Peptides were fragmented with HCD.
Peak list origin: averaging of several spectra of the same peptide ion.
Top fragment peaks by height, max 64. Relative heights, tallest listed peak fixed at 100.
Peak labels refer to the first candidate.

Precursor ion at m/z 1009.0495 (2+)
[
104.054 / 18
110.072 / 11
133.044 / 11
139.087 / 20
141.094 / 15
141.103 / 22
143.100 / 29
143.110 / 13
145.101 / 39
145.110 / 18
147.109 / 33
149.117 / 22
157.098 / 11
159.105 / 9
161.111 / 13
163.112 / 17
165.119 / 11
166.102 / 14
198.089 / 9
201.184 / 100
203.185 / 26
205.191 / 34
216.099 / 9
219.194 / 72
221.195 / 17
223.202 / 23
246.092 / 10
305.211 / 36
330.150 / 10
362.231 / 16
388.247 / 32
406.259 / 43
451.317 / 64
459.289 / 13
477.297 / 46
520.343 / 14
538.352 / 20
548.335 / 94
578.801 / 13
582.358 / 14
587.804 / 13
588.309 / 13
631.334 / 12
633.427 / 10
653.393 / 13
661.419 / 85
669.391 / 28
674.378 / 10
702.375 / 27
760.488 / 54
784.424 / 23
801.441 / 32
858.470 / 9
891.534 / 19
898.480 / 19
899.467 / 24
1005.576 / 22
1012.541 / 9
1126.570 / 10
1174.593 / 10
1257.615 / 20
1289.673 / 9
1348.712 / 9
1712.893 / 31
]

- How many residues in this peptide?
  Residue count: 13.

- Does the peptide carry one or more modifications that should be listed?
  Yes; an iTRAQ 8-plex tag on the N-terminus and an iTRAQ 8-plex tag on K13.

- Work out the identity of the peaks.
    451.317 y1 +K(+304.21)
  538.352 y2 +S
  669.391 y3 +M
  784.424 y4 +D
  1012.541 y6 +ID
  1126.570 y7 +N
  1257.615 y8 +M
  406.259 b1 +(+304.21)-T
  477.297 b2 +A
  548.335 b3 +A
  661.419 b4 +L
  760.488 b5 +V
  891.534 b6 +M
  1005.576 b7 +N
  1348.712 b10 +IDD
  459.289 b2-H2O
  520.343 a3
  633.427 a4
  104.054 imm(M)
  305.211 cleaved tag

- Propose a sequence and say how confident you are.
  (+304.21)-TAALVMNIDDMSK(+304.21)
Conf.: near certain, 99%

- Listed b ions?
  b1, b2, b3, b4, b5, b6, b7 and b10.

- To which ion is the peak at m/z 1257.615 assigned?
  What appears at m/z 1257.615 is y8, namely the last 8 residues (MNIDDMSK), charge 1+.

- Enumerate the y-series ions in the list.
  y1, y2, y3, y4, y6, y7 and y8.

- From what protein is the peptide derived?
  UDP-3-O-(3-hydroxymyristoyl)glucosamine N-acyltransferase (lpxD, P21645), residues 316 to 328.